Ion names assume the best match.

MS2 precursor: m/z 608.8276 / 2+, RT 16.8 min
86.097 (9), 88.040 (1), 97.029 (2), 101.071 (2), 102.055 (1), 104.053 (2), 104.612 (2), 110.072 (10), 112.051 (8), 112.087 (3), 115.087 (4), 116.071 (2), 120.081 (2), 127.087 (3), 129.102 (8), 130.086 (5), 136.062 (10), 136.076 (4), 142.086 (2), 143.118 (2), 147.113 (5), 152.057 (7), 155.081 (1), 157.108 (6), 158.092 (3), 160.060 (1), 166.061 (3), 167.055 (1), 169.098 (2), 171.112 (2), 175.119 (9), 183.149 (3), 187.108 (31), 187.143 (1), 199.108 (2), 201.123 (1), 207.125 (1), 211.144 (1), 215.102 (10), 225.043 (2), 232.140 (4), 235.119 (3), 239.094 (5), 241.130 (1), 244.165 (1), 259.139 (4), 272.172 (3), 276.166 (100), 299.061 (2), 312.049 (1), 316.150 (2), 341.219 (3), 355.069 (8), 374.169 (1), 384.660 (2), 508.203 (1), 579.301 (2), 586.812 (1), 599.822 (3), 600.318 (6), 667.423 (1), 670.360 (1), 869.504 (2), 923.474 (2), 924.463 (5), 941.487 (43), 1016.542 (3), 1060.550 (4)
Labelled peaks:
175.119 → y1
276.166 → y2
1060.550 → y9
941.487 → b8
157.108 → y1-H2O
158.092 → y1-NH3
259.139 → y2-NH3
374.169 → y3-NH3
923.474 → b8-H2O
924.463 → b8-NH3
599.822 → precursor-H2O^2
600.318 → precursor-NH3^2
171.112 → int PT-CO
199.108 → int PT
341.219 → int IQV
670.360 → int PTIQVM
86.097 → Imm-L/I
88.040 → Imm-D
101.071 → Imm-Q
104.053 → Imm-M
112.087 → Imm-R-NH3
Putative IDs:
1. RPTIQVMDTR (prob. 60%)
2. RPTLQVMDTR (prob. 30%)
Mass alone cannot separate the I and L versions.

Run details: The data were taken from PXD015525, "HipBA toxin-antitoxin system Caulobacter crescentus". Organism: Caulobacter vibrioides NA1000. Sample conditions: strain: NA1000; material: cells; genotype: wild type; time: exponential phase; medium: PYE; extract: SCX fraction, IMAC phosphopeptide enrichment. Proteins were cut into peptides with trypsin. Fragmentation: HCD; instrument: Q Exactive.